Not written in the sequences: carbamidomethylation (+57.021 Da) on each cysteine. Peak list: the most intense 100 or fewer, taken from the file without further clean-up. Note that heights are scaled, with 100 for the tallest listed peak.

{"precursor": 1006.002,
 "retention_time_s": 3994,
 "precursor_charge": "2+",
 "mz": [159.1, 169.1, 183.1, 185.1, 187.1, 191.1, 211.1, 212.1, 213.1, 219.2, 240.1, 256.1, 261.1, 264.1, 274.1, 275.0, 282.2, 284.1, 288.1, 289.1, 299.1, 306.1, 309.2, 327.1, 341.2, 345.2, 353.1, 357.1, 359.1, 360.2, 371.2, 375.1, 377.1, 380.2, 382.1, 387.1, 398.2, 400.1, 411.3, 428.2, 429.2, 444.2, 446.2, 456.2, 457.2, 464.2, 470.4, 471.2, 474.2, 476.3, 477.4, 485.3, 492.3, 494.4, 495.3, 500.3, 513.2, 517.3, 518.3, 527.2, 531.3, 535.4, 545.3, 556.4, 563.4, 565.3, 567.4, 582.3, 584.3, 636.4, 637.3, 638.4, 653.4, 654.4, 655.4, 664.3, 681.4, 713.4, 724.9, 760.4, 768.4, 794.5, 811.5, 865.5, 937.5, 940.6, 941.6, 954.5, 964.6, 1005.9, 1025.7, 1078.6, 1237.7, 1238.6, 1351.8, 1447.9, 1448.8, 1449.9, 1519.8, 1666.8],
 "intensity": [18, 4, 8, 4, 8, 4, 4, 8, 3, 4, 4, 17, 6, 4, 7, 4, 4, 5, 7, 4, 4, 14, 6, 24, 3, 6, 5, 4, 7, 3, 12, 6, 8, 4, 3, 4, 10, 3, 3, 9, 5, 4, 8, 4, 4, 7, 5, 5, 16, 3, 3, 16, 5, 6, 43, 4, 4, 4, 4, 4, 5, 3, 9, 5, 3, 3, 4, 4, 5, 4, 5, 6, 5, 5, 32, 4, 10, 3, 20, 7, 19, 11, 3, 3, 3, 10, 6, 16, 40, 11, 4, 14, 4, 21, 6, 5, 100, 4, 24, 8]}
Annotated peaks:
  159.1 imm(W)
  169.1 b2-18
  187.1 b2
  212.1 y2
  256.1 b3-18
  274.1 b3
  327.1 b4-18
  345.2 b4
  380.2 y3-18
  398.2 y3
  464.2 a5
  474.2 b5-18
  477.4 y4-18
  492.3 b5
  495.3 y4
  535.4 a6
  545.3 b6-18
  563.4 b6
  637.3 y5-18
  638.4 y5-17
  655.4 y5
  724.9 y12(2+)
  760.4 y13(2+)
  768.4 y6
  964.6 y8
  1078.6 y9
  1238.6 y10
  1351.8 y11
  1448.8 y12
  1449.9 y12 iso1
  1519.8 y13
  1666.8 y14
Peptide call: SVSAFAPICNPVLCPWGK(+8.01) (high, 99%)
Mods: a heavy SILAC label on K18
Elemental formula: C85[13C]6H139N21[15N]2O24S2
Matched intensity: 58%
Backbone bonds with an ion: 14 of 17
Observed mass: 2009.989 Da
Order not fixed by the main ion series: S1-V2, P11-V12, G17-K18

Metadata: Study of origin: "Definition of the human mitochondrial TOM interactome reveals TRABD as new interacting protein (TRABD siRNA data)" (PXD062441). The sample was taken from Homo sapiens. Sample details: strain: HEK293 Flp-In T-REx; material: whole cell lysate; medium: SILAC DMEM high glucose with 10% dialyzed FBS; time: 72 h after siRNA transfection; silac mix: TRABD siRNA versus non-targeting siRNA. The proteins were cleaved with trypsin. MS instrument: Orbitrap Ascend | fragmentation: HCD. Fragments were measured at unit resolution, so match them within 0.5 m/z.